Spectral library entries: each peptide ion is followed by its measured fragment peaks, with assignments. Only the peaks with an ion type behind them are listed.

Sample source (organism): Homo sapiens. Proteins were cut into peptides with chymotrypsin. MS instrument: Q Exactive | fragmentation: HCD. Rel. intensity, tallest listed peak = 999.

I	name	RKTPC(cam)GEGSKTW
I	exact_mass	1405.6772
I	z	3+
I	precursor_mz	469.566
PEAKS
    159.092|761 [immonium W]
    205.097|999 [y1]
    242.154|129 [b4²⁺]
    255.145|132 [int. GSK-H2O]
    273.156|165 [int. GSK]
    285.203|179 [b2]
    288.135|108 [y2-H2O]
    306.144|692 [y2]
    322.171|277 [b5²⁺]
    350.681|113 [b6²⁺]
    358.256|88 [a3]
    368.240|177 [b3-H2O]
    374.204|156 [int. GSKT]
    386.250|331 [b3]
    402.198|105 [int. EGSK]
    415.200|192 [b7²⁺]
    434.240|97 [y3]
    463.564|406 [prec-H2O³⁺]
    478.223|126 [b9-H2O²⁺]
    487.231|193 [b9²⁺]
    511.225|129 [y9²⁺]
    521.271|71 [y4]
    542.270|223 [b10-H2O²⁺]
    551.276|740 [b10²⁺]
    560.274|272 [y5-H2O]
    578.293|364 [y5]
    601.801|690 [b11²⁺]
    643.336|80 [b5]
    700.352|83 [b6]
    707.337|69 [y6]
    764.357|400 [y7]
    829.401|170 [b7]
    886.422|143 [b8]
    924.396|76 [y8]
    945.459|108 [a9]
    955.439|172 [b9-H2O]
    973.454|321 [b9]
Certainty: very high

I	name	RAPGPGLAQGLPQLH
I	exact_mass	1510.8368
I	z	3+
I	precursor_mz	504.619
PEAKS
    156.077|295 [y1]
    226.119|380 [int. APG]
    242.149|224 [int. GLA]
    247.639|179 [y4²⁺]
    257.124|81 [int. AQG]
    268.650|119 [b6²⁺]
    269.160|314 [y2]
    339.202|281 [int. LPQ]
    360.712|100 [b8²⁺]
    382.220|163 [b4]
    396.227|60 [int. QGLP]
    397.223|64 [y3]
    453.252|188 [b10²⁺]
    467.263|152 [int. PGLAQ]
    494.272|999 [y4]
    536.294|974 [b6]
    607.351|59 [y5]
    621.385|313 [a7]
    649.377|728 [b7]
    664.377|329 [y6]
    692.421|162 [a8]
    720.414|344 [b8]
    775.413|254 [y7-NH3]
    863.477|95 [y8]
    905.496|241 [b10]
Certainty: very high

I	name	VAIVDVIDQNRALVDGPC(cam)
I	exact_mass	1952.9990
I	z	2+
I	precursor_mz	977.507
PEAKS
    127.086|48 [int. GP-CO]
    143.117|27 [a2]
    155.081|112 [int. GP]
    171.113|157 [b2]
    179.048|131 [y1]
    185.128|27 [int. AI]
    185.165|32 [int. IV-CO]
    213.160|24 [int. IV]
    215.102|25 [int. VD]
    270.106|43 [int. DGP]
    276.101|999 [y2]
    284.196|364 [b3]
    314.171|70 [int. VDV]
    328.187|102 [int. IVD]
    333.122|552 [y3]
    355.269|61 [a4]
    383.266|73 [b4]
    385.207|126 [int. LVDG]
    399.222|80 [int. AIVD]
    427.252|37 [int. IVDV]
    430.139|139 [y4-H2O]
    448.148|196 [y4]
    480.282|53 [b5-H2O]
    498.291|238 [b5]
    529.207|72 [y5-H2O]
    547.218|145 [y5]
    569.364|38 [a6]
    597.360|105 [b6]
    887.436|70 [y8]
    1001.488|126 [y9]
    1112.517|66 [y10-NH3]
    1129.544|117 [y10]
    1223.677|116 [b11]
    1226.568|26 [y11-H2O]
    1227.548|62 [y11-NH3]
    1244.565|336 [y11]
    1294.706|97 [b12]
    1339.648|45 [y12-H2O]
    1340.630|36 [y12-NH3]
    1357.653|356 [y12]
    1379.793|122 [a13]
    1407.796|298 [b13]
    1456.720|85 [y13]
    1478.870|136 [a14]
    1506.861|378 [b14]
    1554.729|43 [y14-NH3]
    1571.748|252 [y14]
    1621.893|291 [b15]
    1670.812|101 [y15]
    1678.912|179 [b16]
Certainty: very high

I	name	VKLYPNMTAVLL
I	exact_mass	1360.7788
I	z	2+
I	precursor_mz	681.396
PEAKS
    132.102|211 [y1]
    136.076|164 [immonium Y]
    143.118|37 [int. AV-CO]
    171.113|30 [int. AV]
    185.165|121 [int. VL-CO]
    211.143|37 [b2-NH3]
    212.103|96 [int. PN]
    213.160|114 [int. VL]
    228.171|96 [b2]
    245.186|800 [y2]
    249.158|33 [int. LY-CO]
    272.160|34 [int. TAV]
    277.154|24 [int. LY]
    284.197|28 [int. AVL]
    341.254|46 [b3]
    343.143|116 [int. PNM]
    358.213|39 [b6²⁺]
    405.248|153 [int. KLY]
    444.192|52 [int. PNMT]
    465.249|224 [b8-H2O²⁺]
    474.253|66 [b8²⁺]
    476.323|35 [a4]
    500.768|169 [b9-H2O²⁺]
    504.319|149 [b4]
    509.772|110 [b9²⁺]
    515.228|149 [int. PNMTA]
    559.307|32 [b10²⁺]
    614.297|241 [int. PNMTAV]
    715.411|41 [b6]
    840.467|26 [y8-H2O]
    846.453|53 [b7]
    858.475|47 [y8]
    929.485|93 [b8-H2O]
    990.542|48 [a9]
    1000.526|68 [b9-H2O]
    1001.529|80 [b9-H2O isotope]
    1018.538|924 [b9]
    1089.608|114 [a10]
    1099.591|93 [b10-H2O]
    1117.607|999 [b10]
    1230.682|89 [b11]
Certainty: very high

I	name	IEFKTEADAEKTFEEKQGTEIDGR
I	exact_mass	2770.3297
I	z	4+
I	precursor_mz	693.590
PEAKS
    120.081|541 [immonium F]
    215.139|705 [a2]
    232.140|956 [y2]
    243.134|829 [b2]
    347.168|209 [y3]
    429.210|220 [y8-H2O²⁺]
    460.253|205 [y4]
    566.786|188 [y10²⁺]
    589.293|268 [y5]
    613.303|286 [y16³⁺]
    631.307|142 [y11²⁺]
    633.059|214 [y22⁴⁺]
    633.313|271 [y22⁴⁺ isotope]
    689.088|228 [prec-H2O⁴⁺]
    689.337|482 [prec-NH3⁴⁺]
    689.587|458 [prec-NH3⁴⁺ isotope]
    704.840|222 [y12²⁺]
    746.353|226 [y13-H2O²⁺]
    747.362|999 [y7]
    752.021|423 [y20³⁺]
    755.362|465 [y13²⁺]
    755.862|484 [y13²⁺ isotope]
    794.726|198 [y21³⁺]
    795.054|319 [y21³⁺ isotope]
    819.408|341 [y14²⁺]
    843.739|351 [y22³⁺]
    847.415|144 [b22³⁺]
    858.395|182 [y8-NH3]
    875.421|452 [y8]
    884.921|153 [b15²⁺]
    934.451|155 [b8]
    948.964|157 [b16²⁺]
    1134.545|227 [b10]
Certainty: very high